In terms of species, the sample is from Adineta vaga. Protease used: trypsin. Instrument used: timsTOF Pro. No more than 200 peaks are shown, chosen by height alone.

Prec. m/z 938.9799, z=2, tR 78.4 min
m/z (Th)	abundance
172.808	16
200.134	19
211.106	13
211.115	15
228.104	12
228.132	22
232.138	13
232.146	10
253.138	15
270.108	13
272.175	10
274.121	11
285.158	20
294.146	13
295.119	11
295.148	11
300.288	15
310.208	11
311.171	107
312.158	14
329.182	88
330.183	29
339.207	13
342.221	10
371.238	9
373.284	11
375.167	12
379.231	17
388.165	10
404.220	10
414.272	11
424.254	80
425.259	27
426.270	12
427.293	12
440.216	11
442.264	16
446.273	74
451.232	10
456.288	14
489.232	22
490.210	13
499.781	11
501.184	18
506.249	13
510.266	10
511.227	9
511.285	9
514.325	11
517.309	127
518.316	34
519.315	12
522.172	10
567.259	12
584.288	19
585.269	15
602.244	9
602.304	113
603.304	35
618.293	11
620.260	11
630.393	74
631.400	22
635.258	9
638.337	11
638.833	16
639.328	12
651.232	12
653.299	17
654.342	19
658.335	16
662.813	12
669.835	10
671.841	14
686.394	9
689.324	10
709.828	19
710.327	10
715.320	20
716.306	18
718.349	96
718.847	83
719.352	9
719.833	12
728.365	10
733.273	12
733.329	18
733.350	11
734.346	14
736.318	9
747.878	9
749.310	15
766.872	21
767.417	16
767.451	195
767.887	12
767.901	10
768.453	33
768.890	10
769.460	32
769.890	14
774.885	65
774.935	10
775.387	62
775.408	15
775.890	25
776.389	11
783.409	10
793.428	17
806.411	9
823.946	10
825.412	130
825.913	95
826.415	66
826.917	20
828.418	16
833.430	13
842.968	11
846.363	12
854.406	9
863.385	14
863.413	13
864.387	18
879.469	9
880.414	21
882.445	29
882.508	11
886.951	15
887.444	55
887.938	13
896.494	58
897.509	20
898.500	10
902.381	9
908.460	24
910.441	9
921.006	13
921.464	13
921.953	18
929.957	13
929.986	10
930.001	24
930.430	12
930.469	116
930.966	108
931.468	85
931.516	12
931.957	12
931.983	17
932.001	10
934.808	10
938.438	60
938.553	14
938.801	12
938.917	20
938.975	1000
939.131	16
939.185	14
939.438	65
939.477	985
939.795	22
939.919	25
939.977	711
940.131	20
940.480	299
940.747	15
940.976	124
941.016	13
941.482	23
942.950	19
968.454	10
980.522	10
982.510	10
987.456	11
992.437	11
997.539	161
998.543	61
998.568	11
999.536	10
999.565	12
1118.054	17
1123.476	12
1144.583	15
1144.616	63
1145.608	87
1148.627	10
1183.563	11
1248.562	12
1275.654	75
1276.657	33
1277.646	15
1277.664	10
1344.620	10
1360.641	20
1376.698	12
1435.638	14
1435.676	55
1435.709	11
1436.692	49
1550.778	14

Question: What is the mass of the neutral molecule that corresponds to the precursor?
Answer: Neutral mass: 1875.945 Da; formula: (m/z − 1.00728) × 2.

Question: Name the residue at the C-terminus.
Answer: Arginine (R).

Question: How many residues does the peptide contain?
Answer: Peptide length = 16 residues.

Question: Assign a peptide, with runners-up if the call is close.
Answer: NLTIC(cam)MFTEHLATLGR
Assignment confidence: 99%
Competing matches: none in contention

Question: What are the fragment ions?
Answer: [(211.106, "b2-NH3"), (228.132, "b2"), (232.138, "y2"), (274.121, "int. IC(cam)"), (311.171, "b3-H2O"), (312.158, "b3-NH3"), (329.182, "b3"), (330.183, "b3 iso1"), (375.167, "int. TIC(cam)"), (414.272, "a4"), (424.254, "b4-H2O"), (425.259, "b4-H2O iso1"), (442.264, "b4"), (446.273, "y4"), (451.232, "int. EHLA"), (517.309, "y5"), (518.316, "y5 iso1"), (519.315, "y5 iso2"), (584.288, "b5-H2O"), (585.269, "b5-NH3"), (602.304, "b5"), (603.304, "b5 iso1"), (630.393, "y6"), (631.400, "y6 iso1"), (638.337, "y11(2+)"), (709.828, "y12-NH3(2+)"), (710.327, "y12-NH3(2+) iso1"), (715.320, "b6-H2O"), (716.306, "b6-NH3"), (718.349, "y12(2+)"), (718.847, "y12(2+) iso1"), (719.352, "y12(2+) iso2"), (733.329, "b6"), (766.872, "b13(2+)"), (767.451, "y7"), (768.453, "y7 iso1"), (769.460, "y7 iso2"), (774.885, "y13(2+)"), (775.387, "y13(2+) iso1"), (775.890, "y13(2+) iso2"), (776.389, "y13(2+) iso3"), (825.412, "y14(2+)"), (825.913, "y14(2+) iso1"), (826.415, "y14(2+) iso2"), (826.917, "y14(2+) iso3"), (863.385, "b7-NH3"), (879.469, "y8-NH3"), (880.414, "b7"), (896.494, "y8"), (929.957, "prec-H2O(2+)"), (930.469, "prec-NH3(2+)"), (930.966, "prec-NH3(2+) iso1"), (931.468, "prec-NH3(2+) iso2"), (938.975, "prec(2+)"), (980.522, "y9-NH3"), (997.539, "y9"), (998.543, "y9 iso1"), (1144.616, "y10"), (1275.654, "y11"), (1276.657, "y11 iso1"), (1277.664, "y11 iso2"), (1360.641, "b11"), (1435.676, "y12")]